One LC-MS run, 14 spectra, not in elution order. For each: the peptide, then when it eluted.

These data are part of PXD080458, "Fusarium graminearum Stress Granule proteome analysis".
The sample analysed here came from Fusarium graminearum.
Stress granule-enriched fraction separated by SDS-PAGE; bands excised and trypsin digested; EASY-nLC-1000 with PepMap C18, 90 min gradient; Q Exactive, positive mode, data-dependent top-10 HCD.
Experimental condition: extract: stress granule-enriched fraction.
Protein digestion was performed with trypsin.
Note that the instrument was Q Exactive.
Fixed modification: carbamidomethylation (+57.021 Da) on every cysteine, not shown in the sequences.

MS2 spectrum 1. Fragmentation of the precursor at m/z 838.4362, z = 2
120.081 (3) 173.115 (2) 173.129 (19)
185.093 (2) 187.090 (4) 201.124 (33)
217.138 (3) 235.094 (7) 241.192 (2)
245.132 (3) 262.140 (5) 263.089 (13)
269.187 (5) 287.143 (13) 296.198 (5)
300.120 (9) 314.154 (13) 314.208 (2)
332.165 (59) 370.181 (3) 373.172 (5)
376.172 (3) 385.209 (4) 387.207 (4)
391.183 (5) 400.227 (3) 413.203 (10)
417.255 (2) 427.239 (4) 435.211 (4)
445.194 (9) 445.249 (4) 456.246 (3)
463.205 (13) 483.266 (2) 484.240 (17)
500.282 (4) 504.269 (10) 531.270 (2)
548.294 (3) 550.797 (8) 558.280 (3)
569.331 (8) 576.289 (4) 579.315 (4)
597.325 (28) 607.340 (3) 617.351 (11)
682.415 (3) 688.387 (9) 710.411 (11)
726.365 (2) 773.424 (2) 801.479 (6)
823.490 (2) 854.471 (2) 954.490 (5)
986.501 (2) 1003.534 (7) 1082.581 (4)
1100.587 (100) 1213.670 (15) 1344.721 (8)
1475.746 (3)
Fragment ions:
1100.587  y10
332.165  b3
201.124  b2
597.325  internal-PSDIAL
173.129  a2
484.240  internal-PSDIA
1213.670  y11
263.089  internal-MM
314.154  b3-18
463.205  b4
617.351  y5
504.269  y4
413.203  internal-LPSD
688.387  y6
445.194  b4-18
300.120  internal-PSD
1344.721  y12
550.797  y10^2
235.094  internal-MM-28
1003.534  y9
801.479  y7
262.140  y2
373.172  y3-18
391.183  y3
1082.581  y10-18
435.211  a4
576.289  b5
548.294  a5
245.132  internal-LM
217.138  internal-LM-28
376.172  internal-LMM
1475.746  y13
607.340  y11^2
558.280  b5-18
185.093  internal-PS
986.501  y9-17
Ranking:
1. SLMMLPSDIALIEDK: 0.99
Retention time: 63.1 min

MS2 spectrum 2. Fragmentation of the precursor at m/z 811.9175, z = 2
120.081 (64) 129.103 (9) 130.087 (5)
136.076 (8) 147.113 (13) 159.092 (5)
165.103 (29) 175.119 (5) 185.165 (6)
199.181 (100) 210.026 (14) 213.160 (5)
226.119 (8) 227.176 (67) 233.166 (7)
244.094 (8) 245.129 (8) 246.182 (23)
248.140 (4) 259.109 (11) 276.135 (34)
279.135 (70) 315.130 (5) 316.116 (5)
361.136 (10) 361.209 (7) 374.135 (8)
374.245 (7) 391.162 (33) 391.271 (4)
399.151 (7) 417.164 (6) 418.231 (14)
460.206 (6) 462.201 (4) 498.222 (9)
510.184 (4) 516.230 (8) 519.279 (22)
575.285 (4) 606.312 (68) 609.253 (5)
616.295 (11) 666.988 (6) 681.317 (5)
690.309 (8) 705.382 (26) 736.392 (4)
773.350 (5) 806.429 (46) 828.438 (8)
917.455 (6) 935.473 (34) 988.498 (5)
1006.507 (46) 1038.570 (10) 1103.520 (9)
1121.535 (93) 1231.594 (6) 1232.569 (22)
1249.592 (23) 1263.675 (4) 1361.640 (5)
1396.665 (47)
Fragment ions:
199.181  a2
1121.535  y11
606.312  y6
227.176  b2
120.081  Imm-F
1396.665  y13
806.429  y8
1006.507  y10
276.135  internal-FQ
935.473  y9
391.162  internal-FQD
705.382  y7
1249.592  y12
246.182  y2
519.279  y5
1232.569  y12-17
418.231  y4
147.113  y1
616.295  y12-18^2
361.136  internal-STGD
129.103  y1-18
1103.520  y11-18
244.094  internal-QD
374.245  b3
361.209  y3
917.455  y9-18
417.164  internal-DAET
1231.594  y12-18
130.087  y1-17
316.116  internal-DAE
988.498  y10-18
315.130  internal-QDA
248.140  internal-FQ-28
462.201  internal-FQDA
Ranking:
1. LIFQDAETVSTGDVK: 0.99
Retention time: 42.5 min

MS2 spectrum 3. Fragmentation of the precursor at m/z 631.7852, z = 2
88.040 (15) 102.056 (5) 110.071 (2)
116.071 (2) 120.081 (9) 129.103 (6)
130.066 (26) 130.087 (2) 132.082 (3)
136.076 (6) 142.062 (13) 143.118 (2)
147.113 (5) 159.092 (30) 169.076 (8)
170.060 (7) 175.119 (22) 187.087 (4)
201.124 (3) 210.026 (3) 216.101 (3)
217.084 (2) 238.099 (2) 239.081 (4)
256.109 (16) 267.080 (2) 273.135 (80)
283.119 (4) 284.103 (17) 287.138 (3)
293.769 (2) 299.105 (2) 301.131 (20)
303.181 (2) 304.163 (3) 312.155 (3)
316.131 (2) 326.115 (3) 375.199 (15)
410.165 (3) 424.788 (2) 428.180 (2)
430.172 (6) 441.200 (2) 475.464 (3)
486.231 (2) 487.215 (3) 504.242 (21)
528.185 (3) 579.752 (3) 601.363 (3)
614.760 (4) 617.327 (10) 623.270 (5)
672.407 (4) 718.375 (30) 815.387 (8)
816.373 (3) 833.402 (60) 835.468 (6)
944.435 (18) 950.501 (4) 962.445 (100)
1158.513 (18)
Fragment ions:
962.445  y8
273.135  a2
833.402  y7
718.375  y6
159.092  Imm-W
175.119  y1
504.242  y4
301.131  b2
944.435  y8-18
284.103  b2-17
375.199  y3
88.040  Imm-D
617.327  y5
815.387  y7-18
430.172  b3
623.270  p-17^2
102.056  Imm-E
283.119  b2-18
816.373  y7-17
304.163  y2
287.138  y2-17
487.215  y4-17
316.131  internal-WE
217.084  internal-DT
486.231  y4-18
Ranking:
1. NWEDTIEAER: 0.99
Retention time: 37.0 min

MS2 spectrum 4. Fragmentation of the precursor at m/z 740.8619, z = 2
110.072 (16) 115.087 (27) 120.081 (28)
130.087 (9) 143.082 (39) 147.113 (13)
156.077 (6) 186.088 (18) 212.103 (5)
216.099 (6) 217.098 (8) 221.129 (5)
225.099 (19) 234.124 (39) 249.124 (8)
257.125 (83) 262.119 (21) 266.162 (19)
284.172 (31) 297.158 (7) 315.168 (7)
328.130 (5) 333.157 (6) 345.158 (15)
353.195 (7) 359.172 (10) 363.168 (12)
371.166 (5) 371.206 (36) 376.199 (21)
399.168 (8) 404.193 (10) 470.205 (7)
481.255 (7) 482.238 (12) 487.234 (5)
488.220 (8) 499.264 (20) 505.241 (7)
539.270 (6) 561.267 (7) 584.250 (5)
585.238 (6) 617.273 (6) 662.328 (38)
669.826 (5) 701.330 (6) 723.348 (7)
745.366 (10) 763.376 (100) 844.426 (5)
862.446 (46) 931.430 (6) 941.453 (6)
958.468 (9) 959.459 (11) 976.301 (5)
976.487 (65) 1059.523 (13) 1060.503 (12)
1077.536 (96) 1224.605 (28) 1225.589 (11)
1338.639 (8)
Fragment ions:
763.376  y6
1077.536  y9
257.125  b3
976.487  y8
862.446  y7
143.082  b2
234.124  internal-NF-28
662.328  y5
371.206  y3
284.172  y2
1224.605  y10
120.081  Imm-F
115.087  a2
376.199  a4
262.119  internal-NF
499.264  y4
266.162  y2-18
225.099  internal-SH
186.088  internal-AN
110.072  Imm-H
345.158  internal-NFT-18
1059.523  y9-18
147.113  y1
363.168  internal-NFT
482.238  y4-17
1060.503  y9-17
959.459  y8-17
745.366  y6-18
404.193  b4
958.468  y8-18
130.087  y1-17
488.220  b5-17
249.124  internal-FT
1338.639  y11
481.255  y4-18
315.168  internal-TNV
505.241  b5
297.158  internal-TNV-18
353.195  y3-18
539.270  y9^2
216.099  internal-TN
701.330  b7-17
333.157  internal-ANF
669.826  y11^2
487.234  b5-18
221.129  internal-FT-28
844.426  y7-18
Ranking:
1. AANFTNVTYQSHK: 0.99
Retention time: 24.8 min

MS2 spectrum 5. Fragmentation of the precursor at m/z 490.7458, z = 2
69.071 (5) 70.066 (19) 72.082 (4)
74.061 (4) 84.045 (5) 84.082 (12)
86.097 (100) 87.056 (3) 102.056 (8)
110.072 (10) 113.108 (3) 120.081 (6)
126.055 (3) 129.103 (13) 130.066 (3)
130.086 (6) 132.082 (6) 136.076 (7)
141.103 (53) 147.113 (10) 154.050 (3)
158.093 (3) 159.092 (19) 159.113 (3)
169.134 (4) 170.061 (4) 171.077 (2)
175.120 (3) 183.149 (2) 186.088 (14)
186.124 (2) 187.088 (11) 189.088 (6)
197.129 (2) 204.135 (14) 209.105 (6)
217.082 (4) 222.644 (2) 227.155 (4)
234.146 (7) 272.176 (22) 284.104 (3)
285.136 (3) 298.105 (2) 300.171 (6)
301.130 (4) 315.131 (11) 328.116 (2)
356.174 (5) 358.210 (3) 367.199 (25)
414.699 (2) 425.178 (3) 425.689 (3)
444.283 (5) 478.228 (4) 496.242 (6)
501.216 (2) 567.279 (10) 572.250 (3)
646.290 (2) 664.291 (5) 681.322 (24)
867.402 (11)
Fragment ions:
86.097  Imm-L/I
367.199  y3
681.322  y6
272.176  a2
159.092  Imm-W
186.088  internal-NA
204.135  y2
129.103  y1-18
84.082  Imm-K-17
867.402  y7
315.131  internal-NAE
567.279  y5
147.113  y1
102.056  Imm-E
136.076  Imm-Y
496.242  y4
300.171  b2
130.086  y1-17
664.291  y6-17
84.045  Imm-E-18
478.228  y4-18
301.130  internal-WN
87.056  Imm-N
158.093  internal-NA-28
425.689  y7-17^2
186.124  y2-18
Ranking:
1. IWNAEYGK: 0.99
Retention time: 27.5 min

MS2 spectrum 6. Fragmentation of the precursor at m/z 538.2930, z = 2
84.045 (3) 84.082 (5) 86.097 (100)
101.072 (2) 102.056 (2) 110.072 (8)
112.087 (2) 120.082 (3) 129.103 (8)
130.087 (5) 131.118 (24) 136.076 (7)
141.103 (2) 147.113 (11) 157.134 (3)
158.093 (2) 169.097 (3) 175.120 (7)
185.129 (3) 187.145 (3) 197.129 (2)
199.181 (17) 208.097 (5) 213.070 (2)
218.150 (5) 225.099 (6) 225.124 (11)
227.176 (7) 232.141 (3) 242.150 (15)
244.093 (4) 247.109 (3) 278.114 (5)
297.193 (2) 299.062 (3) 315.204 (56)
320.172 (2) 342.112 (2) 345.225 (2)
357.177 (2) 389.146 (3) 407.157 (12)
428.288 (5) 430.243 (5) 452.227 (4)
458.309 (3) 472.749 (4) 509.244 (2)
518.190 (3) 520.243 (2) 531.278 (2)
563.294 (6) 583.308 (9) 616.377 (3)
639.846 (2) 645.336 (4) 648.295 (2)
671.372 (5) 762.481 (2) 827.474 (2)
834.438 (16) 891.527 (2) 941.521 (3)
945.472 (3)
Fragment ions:
86.097  Imm-L/I
315.204  y3
834.438  y7
242.150  b2
407.157  internal-YNE
225.124  b2-17
147.113  y1
129.103  y1-18
136.076  Imm-Y
278.114  internal-YN
84.082  Imm-K-17
218.150  y2
671.372  y6
130.087  y1-17
428.288  y4
244.093  internal-NE
472.749  y8-18^2
169.097  internal-PA
84.045  Imm-E-18
945.472  y8-17
389.146  internal-YNE-18
102.056  Imm-E
357.177  internal-NEI
297.193  y3-18
101.072  Imm-Q
520.243  internal-YNEI
141.103  internal-PA-28
648.295  b5
Ranking:
1. LQYNEIPAK: 0.99
Retention time: 28.0 min

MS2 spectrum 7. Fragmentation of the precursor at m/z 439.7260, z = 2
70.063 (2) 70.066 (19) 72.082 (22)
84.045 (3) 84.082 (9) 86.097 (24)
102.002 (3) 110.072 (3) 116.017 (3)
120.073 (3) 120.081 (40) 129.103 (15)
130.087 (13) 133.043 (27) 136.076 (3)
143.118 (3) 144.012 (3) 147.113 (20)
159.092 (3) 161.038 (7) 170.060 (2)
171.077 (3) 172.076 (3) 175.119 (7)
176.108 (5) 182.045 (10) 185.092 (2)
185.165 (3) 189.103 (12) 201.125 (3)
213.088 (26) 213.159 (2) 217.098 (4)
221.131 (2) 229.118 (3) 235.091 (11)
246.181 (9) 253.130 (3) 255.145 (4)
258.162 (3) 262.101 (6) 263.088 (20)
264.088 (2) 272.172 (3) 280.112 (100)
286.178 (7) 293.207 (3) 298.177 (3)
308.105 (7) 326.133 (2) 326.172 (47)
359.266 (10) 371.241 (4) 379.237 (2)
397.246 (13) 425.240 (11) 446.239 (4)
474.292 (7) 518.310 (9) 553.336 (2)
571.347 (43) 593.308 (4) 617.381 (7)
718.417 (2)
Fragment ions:
280.112  a2
326.172  internal-PDL
571.347  y5
120.081  Imm-F
133.043  a1
213.088  internal-PD
86.097  Imm-L/I
72.082  Imm-V
147.113  y1
70.066  Imm-P
129.103  y1-18
130.087  y1-17
425.240  internal-PDLV
359.266  y3
246.181  y2
84.082  Imm-K-17
308.105  b2
474.292  y4
286.178  y5^2
185.165  internal-LV-28
229.118  internal-DL
201.125  internal-DL-28
185.092  internal-PD-28
718.417  y6
553.336  y5-18
213.159  internal-LV
Ranking:
1. CFPDLVK: 0.99
Retention time: 39.8 min

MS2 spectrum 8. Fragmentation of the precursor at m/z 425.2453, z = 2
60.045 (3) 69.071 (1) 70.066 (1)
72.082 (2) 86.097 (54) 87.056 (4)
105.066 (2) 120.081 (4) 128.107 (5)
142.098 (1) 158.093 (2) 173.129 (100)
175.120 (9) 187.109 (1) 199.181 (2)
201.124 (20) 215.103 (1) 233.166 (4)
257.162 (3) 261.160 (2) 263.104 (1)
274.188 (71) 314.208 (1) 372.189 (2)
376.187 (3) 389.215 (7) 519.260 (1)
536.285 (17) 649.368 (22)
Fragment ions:
173.129  a2
274.188  y2
86.097  Imm-L/I
649.368  y5
201.124  b2
536.285  y4
175.120  y1
389.215  y3
233.166  internal-IF-28
120.081  Imm-F
60.045  a1
376.187  internal-IFD
257.162  y2-17
72.082  Imm-V
158.093  y1-17
372.189  y3-17
261.160  internal-IF
215.103  internal-DV
187.109  internal-DV-28
519.260  y4-17
263.104  internal-FD
314.208  b3
Ranking:
1. SIIFDVR: 0.99
Retention time: 43.3 min

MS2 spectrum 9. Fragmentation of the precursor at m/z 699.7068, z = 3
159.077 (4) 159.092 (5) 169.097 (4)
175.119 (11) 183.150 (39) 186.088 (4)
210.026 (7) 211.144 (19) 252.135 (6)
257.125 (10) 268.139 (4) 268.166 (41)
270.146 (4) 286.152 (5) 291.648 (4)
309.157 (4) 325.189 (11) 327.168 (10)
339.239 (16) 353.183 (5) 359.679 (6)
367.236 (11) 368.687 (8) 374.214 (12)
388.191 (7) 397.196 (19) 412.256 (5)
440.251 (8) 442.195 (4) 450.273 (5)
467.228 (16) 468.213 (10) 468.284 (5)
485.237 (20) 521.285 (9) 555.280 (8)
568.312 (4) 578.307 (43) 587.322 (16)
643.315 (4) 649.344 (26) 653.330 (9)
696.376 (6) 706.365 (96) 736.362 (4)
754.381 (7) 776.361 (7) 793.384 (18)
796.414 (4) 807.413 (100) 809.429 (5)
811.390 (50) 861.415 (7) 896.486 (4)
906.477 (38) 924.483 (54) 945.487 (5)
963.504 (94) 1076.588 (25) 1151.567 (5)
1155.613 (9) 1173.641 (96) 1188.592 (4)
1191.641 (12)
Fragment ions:
807.413  y8
1173.641  y12
706.365  y7
963.504  y10
924.483  b10
811.390  b9
578.307  y5
268.166  internal-GLP
183.150  internal-LP-28
906.477  y9
649.344  y6
1076.588  y11
485.237  b5
211.144  internal-LP
793.384  b9-18
587.322  y12^2
467.228  b5-18
1191.641  b13
374.214  y3
367.236  internal-PIGV
175.119  y1
468.213  b5-17
257.125  b3
327.168  internal-PATG
653.330  b7
521.285  y4
440.251  internal-PATGL
754.381  b8
252.135  internal-PAT-18
468.284  internal-PIGVT
945.487  y10-18
286.152  y2-17
353.183  b4-17
159.077  internal-TG
896.486  a10
169.097  internal-PA
736.362  b8-18
186.088  b2
270.146  internal-PAT
Ranking:
1. QGAIDPATGLPIGVTGAGFAQR: 0.99
Retention time: 50.9 min

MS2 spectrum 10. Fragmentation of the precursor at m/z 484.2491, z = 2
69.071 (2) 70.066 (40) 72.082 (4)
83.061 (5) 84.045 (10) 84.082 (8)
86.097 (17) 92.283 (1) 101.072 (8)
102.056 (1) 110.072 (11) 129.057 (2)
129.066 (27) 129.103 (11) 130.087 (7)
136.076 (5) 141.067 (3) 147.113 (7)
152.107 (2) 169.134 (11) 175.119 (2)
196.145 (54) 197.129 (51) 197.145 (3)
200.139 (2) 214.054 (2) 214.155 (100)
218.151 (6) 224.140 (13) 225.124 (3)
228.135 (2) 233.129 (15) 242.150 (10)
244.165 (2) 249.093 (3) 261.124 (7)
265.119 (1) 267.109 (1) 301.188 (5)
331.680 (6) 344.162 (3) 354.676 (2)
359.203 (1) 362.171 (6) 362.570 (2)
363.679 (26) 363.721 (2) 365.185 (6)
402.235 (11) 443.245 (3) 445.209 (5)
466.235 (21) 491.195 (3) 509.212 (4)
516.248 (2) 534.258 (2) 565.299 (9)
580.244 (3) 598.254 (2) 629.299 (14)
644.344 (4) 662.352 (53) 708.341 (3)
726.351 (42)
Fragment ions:
214.155  a2
662.352  y6-64
726.351  y6
70.066  Imm-P
363.679  y6^2
466.235  y4
86.097  Imm-L/I
233.129  internal-PY-28
629.299  y5
224.140  b2-18
402.235  y4-64
129.103  y1-18
84.045  Imm-Q-17
242.150  b2
565.299  y5-64
84.082  Imm-K-17
101.072  a1
147.113  y1
261.124  internal-PY
130.087  y1-17
362.171  internal-PYT
365.185  y3
331.680  y6-64^2
218.151  y2
301.188  y3-64
136.076  Imm-Y
509.212  internal-PYTM(ox)
249.093  internal-TM(ox)
225.124  b2-17
580.244  internal-PYTM(ox)A
708.341  y6-18
344.162  internal-PYT-18
200.139  y2-18
354.676  y6-18^2
265.119  internal-YT
Ranking:
1. QIPYTM(ox)AK: 0.99
Retention time: 22.1 min

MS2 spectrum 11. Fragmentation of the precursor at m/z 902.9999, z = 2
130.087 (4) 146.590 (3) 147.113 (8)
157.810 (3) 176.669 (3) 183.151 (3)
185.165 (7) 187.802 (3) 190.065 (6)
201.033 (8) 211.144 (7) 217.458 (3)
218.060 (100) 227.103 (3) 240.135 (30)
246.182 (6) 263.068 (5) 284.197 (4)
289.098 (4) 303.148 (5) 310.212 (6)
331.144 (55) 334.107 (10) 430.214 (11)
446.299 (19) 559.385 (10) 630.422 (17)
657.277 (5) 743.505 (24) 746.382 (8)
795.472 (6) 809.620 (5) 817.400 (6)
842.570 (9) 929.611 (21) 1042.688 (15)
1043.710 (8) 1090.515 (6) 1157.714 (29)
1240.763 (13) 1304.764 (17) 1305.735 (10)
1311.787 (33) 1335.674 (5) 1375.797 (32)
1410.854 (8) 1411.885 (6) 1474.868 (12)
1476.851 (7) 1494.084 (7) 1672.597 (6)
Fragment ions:
218.060  b2
331.144  b3
1311.787  y13-64
1375.797  y13
1157.714  y11
743.505  y7
929.611  y9
446.299  y4
630.422  y6
1304.764  y12
1042.688  y10
1240.763  y12-64
1474.868  y14
430.214  b4
559.385  y5
334.107  internal-AM(ox)D
842.570  y8
1410.854  y14-64
147.113  y1
246.182  y2
190.065  a2
303.148  a3
284.197  internal-IVA
130.087  y1-17
Ranking:
1. GCIVAM(ox)DLSVLALSIVK: 0.99
Retention time: 75.2 min

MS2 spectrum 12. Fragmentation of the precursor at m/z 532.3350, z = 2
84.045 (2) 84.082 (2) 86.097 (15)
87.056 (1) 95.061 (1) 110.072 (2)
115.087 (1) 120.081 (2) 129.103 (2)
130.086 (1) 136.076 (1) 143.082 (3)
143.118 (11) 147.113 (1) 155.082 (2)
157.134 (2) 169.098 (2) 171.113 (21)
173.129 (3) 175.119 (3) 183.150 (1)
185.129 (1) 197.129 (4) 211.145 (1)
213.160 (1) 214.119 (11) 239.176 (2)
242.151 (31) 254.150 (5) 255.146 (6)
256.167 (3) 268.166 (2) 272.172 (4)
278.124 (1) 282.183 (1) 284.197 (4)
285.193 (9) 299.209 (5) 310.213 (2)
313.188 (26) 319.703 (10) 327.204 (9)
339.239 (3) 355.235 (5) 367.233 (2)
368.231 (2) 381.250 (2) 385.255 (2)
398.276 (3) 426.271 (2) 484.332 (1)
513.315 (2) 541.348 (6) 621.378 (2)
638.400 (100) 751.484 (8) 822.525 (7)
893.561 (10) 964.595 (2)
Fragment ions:
638.400  y6
242.151  b3
313.188  b4
171.113  b2
86.097  Imm-L/I
143.118  a2
214.119  internal-AAA
893.561  y9
319.703  y6^2
327.204  internal-AAAI
285.193  a4
751.484  y7
822.525  y8
255.146  y2-17
541.348  y5
254.150  internal-PGV
272.172  y2
398.276  a5
256.167  internal-AAI
143.082  internal-AA
175.119  y1
367.233  internal-IPGV
621.378  y6-17
268.166  internal-IPG
157.134  internal-AI-28
964.595  y10
310.213  internal-VLP
155.082  internal-PG
426.271  b5
368.231  y3-17
385.255  y3
211.145  internal-IP
213.160  internal-VL
185.129  internal-AI
183.150  internal-IP-28
282.183  internal-AIP
115.087  internal-AA-28
Ranking:
1. VAAAIPGVLPR: 0.99
Retention time: 42.1 min

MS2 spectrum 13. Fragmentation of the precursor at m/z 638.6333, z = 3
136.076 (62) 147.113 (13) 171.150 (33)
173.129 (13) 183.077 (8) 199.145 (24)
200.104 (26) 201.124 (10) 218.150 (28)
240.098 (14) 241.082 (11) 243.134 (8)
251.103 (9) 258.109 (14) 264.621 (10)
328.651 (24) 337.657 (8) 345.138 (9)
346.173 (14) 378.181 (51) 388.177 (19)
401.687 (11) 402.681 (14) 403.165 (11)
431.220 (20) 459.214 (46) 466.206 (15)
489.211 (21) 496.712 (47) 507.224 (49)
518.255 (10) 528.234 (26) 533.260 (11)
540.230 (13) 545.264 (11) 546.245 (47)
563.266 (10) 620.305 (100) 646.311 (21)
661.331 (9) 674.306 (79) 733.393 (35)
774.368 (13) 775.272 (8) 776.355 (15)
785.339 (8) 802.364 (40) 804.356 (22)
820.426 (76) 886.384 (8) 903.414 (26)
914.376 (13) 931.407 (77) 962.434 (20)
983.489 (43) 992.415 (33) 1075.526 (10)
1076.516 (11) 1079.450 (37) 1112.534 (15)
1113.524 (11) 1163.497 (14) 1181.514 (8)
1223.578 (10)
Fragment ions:
620.305  y5
674.306  b6
931.407  b8
820.426  y7
136.076  Imm-Y
378.181  y3
507.224  y4
546.245  b5
459.214  b4
983.489  y8
802.364  b7
733.393  y6
218.150  y2
528.234  b5-18
903.414  a8
328.651  b6-18^2
646.311  a6
489.211  y4-18
431.220  a4
388.177  b3
1112.534  y9
466.206  b8^2
258.109  internal-QE
240.098  internal-QE-18
1163.497  b10-18
774.368  a7
147.113  y1
914.376  b8-17
401.687  b7^2
403.165  internal-IEC
264.621  b5-18^2
518.255  a5
201.124  y2-17
251.103  internal-YS
337.657  b6^2
243.134  internal-IE
785.339  b7-17
Ranking:
1. RACASQQEYSIIECAK: 0.99
Retention time: 31.2 min

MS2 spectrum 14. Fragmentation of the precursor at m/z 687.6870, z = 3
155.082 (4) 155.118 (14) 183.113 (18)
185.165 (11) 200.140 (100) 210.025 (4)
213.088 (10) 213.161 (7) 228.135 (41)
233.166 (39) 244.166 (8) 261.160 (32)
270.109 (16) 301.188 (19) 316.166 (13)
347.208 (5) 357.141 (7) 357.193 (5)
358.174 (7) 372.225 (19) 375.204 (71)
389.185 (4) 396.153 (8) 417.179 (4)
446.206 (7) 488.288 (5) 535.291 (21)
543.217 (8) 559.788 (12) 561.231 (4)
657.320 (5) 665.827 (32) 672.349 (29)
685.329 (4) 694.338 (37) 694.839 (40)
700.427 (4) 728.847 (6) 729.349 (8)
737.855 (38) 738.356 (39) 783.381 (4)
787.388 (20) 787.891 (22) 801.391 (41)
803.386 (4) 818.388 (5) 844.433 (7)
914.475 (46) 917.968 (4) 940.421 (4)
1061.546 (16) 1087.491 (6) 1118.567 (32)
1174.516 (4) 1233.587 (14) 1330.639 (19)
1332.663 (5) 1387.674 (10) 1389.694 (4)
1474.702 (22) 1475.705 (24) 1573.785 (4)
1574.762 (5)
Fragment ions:
200.140  a2
375.204  b3
914.475  y8
228.135  b2
801.391  y7
694.839  y13^2 iso1
738.356  y14^2 iso1
233.166  internal-LF-28
737.855  y14^2
694.338  y13^2
1118.567  y10
261.160  internal-LF
665.827  y12^2
672.349  y6
1475.705  y14 iso1
787.891  y15^2 iso1
1474.702  y14
535.291  y5
787.388  y15^2
1330.639  y12
301.188  y3
372.225  y4
1061.546  y9
270.109  internal-GPD
1233.587  y11
559.788  y10^2
185.165  internal-IV-28
213.088  internal-PD
1387.674  y13
729.349  y14-18^2 iso1
244.166  y2
357.141  internal-SGPD
213.161  internal-IV
358.174  b3-17
728.847  y14-18^2
357.193  b3-18
488.288  b4
657.320  y12-17^2
347.208  a3
783.381  y7-18
685.329  y13-18^2
417.179  internal-PDGF
155.082  internal-GP
389.185  internal-YAGP
Ranking:
1. NLFIVSGPDGFIEHYAGPK: 0.99
Retention time: 56.4 min